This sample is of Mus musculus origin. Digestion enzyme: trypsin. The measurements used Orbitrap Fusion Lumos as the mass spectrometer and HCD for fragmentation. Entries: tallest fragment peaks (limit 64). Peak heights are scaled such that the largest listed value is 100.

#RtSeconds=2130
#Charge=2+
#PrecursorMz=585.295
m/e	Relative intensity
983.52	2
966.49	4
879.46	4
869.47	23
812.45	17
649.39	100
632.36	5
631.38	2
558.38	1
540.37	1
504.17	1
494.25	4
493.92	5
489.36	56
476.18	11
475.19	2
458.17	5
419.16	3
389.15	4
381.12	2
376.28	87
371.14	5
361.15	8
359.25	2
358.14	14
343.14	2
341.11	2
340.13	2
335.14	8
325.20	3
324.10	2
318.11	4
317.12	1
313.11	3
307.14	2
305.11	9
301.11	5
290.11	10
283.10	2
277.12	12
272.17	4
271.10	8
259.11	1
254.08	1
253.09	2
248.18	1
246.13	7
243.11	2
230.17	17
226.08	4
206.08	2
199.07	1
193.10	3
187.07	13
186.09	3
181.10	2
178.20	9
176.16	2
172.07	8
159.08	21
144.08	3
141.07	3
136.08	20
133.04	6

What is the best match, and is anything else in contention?
DANGYC[Carbamidomethyl]IK[TMT6plex]
Match confidence: 99%

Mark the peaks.
ion	m/z
imm. C(cam)	133.04
imm. Y	136.08
int(NG-CO)	144.08
a2	159.08
int(NG)	172.07
int(AN)	186.09
b2	187.07
intact tag	230.17
int(ANG)	243.11
b3-H2O	283.10
b3	301.11
int(YC[Carbamidomethyl])	324.10
int(NGY)	335.14
b4-H2O	340.13
b4-NH3	341.11
b4	358.14
y1-NH3	359.25
y1	376.28
int(GYC[Carbamidomethyl])	381.12
y2	489.36
b5-NH3	504.17
y3-H2O	631.38
y3-NH3	632.36
y3	649.39
y4	812.45
y5	869.47
y6-NH3	966.49
y6	983.52

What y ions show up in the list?
y1, y2, y3, y4, y5 and y6.

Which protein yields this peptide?
Long-chain fatty acid transport protein 2 (Slc27a2, O35488), residues 409 to 416.